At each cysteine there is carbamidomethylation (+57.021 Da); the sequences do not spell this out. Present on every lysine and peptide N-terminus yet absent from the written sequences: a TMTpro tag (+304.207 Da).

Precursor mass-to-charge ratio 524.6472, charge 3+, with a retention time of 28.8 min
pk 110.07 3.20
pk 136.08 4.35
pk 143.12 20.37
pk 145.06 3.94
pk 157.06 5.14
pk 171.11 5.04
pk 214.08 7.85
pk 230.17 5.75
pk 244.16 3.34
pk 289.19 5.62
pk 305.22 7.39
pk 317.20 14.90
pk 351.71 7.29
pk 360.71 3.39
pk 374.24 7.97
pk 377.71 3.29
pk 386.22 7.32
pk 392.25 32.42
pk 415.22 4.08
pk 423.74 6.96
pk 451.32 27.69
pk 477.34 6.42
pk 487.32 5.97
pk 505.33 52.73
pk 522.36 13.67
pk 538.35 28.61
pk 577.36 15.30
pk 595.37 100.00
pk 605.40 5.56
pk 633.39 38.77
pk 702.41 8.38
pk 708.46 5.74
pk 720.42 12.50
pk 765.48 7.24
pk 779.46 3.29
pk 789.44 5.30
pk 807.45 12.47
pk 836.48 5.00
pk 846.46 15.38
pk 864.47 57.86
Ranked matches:
#1 SLQSSGIGSK, 99%
Modified residues: only the fixed ones; Calculated monoisotopic mass: 1570.9176 Da; Share of listed intensity explained: 85%; Protein match: Stalled ribosome sensor GCN1 (GCN1, Q92616); Position in protein: 92-101
Identified fragments: 143.12 = internal GI-CO | 145.06 = internal SG | 171.11 = internal GI | 289.19 = y3-H2O++ | 305.22 = tag ion | 374.24 = y5-H2O++ | 392.25 = b1 | 451.32 = y1 | 477.34 = a2 | 487.32 = b2-H2O | 505.33 = b2 | 538.35 = y2 | 577.36 = y3-H2O | 595.37 = y3 | 605.40 = a3 | 633.39 = b3 | 702.41 = b4-H2O | 708.46 = y4 | 720.42 = b4 | 765.48 = y5 | 779.46 = a5 | 789.44 = b5-H2O | 807.45 = b5 | 836.48 = a6 | 846.46 = b6-H2O | 864.47 = b6

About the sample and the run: The sample was prepared from Homo sapiens. Proteins were proteolysed with trypsin. Fragmentation method: HCD.